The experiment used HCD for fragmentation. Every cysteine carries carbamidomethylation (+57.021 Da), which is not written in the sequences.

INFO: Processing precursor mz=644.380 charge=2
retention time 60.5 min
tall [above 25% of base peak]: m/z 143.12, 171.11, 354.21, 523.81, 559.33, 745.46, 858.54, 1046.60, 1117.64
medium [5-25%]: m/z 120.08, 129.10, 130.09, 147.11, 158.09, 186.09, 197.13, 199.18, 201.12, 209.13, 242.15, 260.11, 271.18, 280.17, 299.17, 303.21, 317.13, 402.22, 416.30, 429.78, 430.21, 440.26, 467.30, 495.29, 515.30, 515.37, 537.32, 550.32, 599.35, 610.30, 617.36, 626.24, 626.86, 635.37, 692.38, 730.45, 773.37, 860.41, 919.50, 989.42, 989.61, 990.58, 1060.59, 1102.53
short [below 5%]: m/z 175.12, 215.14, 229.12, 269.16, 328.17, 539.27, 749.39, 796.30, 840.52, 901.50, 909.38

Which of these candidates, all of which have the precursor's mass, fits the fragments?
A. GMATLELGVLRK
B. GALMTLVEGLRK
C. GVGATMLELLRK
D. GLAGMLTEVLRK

(D)
b and y ions matched: 5 for A, 6 for B, 3 for C and 16 for D.

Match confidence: 0.99
Peak annotations: 129.10 y1-H2O, 130.09 y1-NH3, 143.12 a2, 147.11 y1, 171.11 b2, 197.13 int. LT-H2O, 201.12 int. EV-CO, 215.14 int. LT, 229.12 int. EV, 242.15 b3, 260.11 int. AGM, 271.18 a4, 299.17 b4, 303.21 y2, 402.22 a5, 416.30 y3, 429.78 y7(2+), 430.21 b5, 495.29 y8(2+), 515.30 y9-NH3(2+), 515.37 y4, 523.81 y9(2+), 550.32 y10-H2O(2+), 559.33 y10(2+), 635.37 prec-H2O(2+), 745.46 y6, 840.52 y7-H2O, 858.54 y7, 1046.60 y9, 1117.64 y10